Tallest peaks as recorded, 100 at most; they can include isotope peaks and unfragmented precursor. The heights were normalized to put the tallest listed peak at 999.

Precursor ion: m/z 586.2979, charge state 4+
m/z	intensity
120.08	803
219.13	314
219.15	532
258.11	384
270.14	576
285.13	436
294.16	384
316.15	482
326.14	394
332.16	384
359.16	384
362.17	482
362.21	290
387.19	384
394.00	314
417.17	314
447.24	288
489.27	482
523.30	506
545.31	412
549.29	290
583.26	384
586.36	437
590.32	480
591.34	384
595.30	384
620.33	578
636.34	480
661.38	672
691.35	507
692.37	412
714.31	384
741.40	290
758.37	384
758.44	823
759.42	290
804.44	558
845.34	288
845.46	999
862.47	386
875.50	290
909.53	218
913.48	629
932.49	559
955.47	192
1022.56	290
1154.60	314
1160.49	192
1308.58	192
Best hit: VFQDKDAM[+15.9949]LNAAFALAADISSK
ID confidence: highly likely
Elemental formula: C103H164N26O34S | Monoisotopic mass: 2341.1624 Da | Share of listed intensity explained: 18% | Bonds covered: 6 of 21 | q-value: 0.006 | Protein: Delta(3,5)-Delta(2,4)-dienoyl-CoA isomerase, mitochondrial (Ech1, O35459) | Location: 245-266 | Taxon: Mus musculus | Measured neutral mass: 2341.162 Da | Residues the ladder does not order: V1-A12, D18-K22
Peaks accounted for: 549.29 is y5; 620.33 is y6; 691.35 is y7; 804.44 is y8; 875.50 is y9; 1022.56 is y10; 219.15 is a2; 120.08 is imm(F)

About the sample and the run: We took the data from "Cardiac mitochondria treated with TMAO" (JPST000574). The specimen is from Mus musculus. Conditions of this sample: run type: fraction series; material: cardiac mitochondria; extract: SDS-PAGE in-gel tryptic digest. Proteolysis was carried out with trypsin. Measurements were performed with TripleTOF 5600 as the instrument.